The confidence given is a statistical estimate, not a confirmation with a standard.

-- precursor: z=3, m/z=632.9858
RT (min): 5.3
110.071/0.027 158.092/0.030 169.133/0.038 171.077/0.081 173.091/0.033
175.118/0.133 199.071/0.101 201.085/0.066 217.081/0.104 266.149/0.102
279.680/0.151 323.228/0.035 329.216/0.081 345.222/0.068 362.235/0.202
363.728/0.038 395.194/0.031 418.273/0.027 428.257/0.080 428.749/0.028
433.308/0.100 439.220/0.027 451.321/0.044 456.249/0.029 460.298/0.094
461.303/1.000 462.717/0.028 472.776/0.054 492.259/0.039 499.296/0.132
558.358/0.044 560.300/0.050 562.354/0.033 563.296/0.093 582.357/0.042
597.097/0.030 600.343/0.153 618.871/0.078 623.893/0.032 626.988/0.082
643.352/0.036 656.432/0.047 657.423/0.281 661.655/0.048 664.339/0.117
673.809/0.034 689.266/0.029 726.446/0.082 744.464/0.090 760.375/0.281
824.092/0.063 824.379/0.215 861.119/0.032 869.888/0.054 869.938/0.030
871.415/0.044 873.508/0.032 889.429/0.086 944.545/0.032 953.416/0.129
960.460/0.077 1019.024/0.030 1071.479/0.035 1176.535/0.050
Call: (+304.21)-GVPVSEAEC(+57.02)TAM(+15.99)GLR
Confidence: firm, 99%
Elemental formula: C72[13C]7H134N20[15N]2O27S2 | Calculated mass: 1895.9406 Da | Mass error: -2.6 ppm | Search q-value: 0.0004 | Neutral mass: 1895.936 Da
Fragment matches:
ion	m/z
y(1)-NH3	158.092
int(TA)	173.091
y(1)	175.118
int(SE-H2O)	199.071
int(EA)	201.085
int(SE)	217.081
y(3)	345.222
b(1)	362.235
y(4)-CH4SO	428.257
a(2)	433.308
b(2)	461.303
y(4)	492.259
y(5)-CH4SO	499.296
b(3)	558.358
y(5)	563.296
y(6)-CH4SO	600.343
precursor-H2O 3+	626.988
b(4)	657.423
y(6)	664.339
b(5)-H2O	726.446
b(5)	744.464
y(7)-CH4SO	760.375
y(7)	824.379
b(6)	873.508
b(7)	944.545
y(8)	953.416
y(9)-CH4SO	960.460
y(11)-CH4SO	1176.535

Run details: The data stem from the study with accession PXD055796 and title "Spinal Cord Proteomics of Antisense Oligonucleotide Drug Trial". Source organism: Homo sapiens. Protein cleavage by trypsin. The measurements used Orbitrap Astral as the mass spectrometer and HCD for fragmentation.